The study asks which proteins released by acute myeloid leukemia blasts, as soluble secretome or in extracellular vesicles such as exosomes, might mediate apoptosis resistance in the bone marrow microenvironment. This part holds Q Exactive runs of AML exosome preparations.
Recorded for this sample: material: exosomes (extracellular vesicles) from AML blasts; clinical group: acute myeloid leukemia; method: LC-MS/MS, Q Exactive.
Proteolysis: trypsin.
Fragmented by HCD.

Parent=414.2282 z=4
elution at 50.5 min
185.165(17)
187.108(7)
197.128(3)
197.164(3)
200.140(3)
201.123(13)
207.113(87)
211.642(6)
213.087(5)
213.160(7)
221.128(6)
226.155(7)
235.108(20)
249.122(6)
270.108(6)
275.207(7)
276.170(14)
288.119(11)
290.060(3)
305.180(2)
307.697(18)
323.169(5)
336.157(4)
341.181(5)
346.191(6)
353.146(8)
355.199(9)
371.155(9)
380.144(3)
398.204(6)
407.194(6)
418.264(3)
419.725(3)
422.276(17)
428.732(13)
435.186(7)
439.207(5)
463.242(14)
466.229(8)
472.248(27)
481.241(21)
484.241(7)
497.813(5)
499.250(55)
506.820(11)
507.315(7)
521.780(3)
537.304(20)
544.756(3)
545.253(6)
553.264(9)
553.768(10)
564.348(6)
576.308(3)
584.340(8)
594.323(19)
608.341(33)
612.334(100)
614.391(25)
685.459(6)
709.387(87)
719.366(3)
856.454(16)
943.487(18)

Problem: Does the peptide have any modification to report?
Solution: Nope.

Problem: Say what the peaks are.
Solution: 275.21 y2, 422.28 y3, 211.64 y3^2+, 537.30 y4, 608.34 y5, 709.39 y6, 355.20 y6^2+, 856.45 y7, 428.73 y7^2+, 943.49 y8, 472.25 y8^2+, 521.78 y9^2+, 226.16 b2, 341.18 b3, 398.20 b4, 499.25 b5, 612.33 b6, 346.19 y6-H2O^2+, 419.73 y7-H2O^2+, 463.24 y8-H2O^2+, 323.17 b3-H2O, 481.24 b5-H2O, 594.32 b6-H2O, 584.34 a6, 185.17 int LV-CO, 187.11 int VS, 207.11 int SF-CO, 213.09 int PD, 213.16 int LV, 221.13 int FT-CO, 235.11 int SF, 249.12 int FT, 270.11 int PDG, 276.17 int FK, 288.12 int TAD, 336.16 int SFT, 371.16 int PDGT, 407.19 int SFTA, 435.19 int FTAD, 484.24 int PDGTL

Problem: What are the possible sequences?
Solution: KPDGTLVSFTADFKK
Match confidence: 99%
Runners-up: n/a

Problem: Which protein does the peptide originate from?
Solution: Out at first protein homolog (OAF, Q86UD1), residues 63 to 77.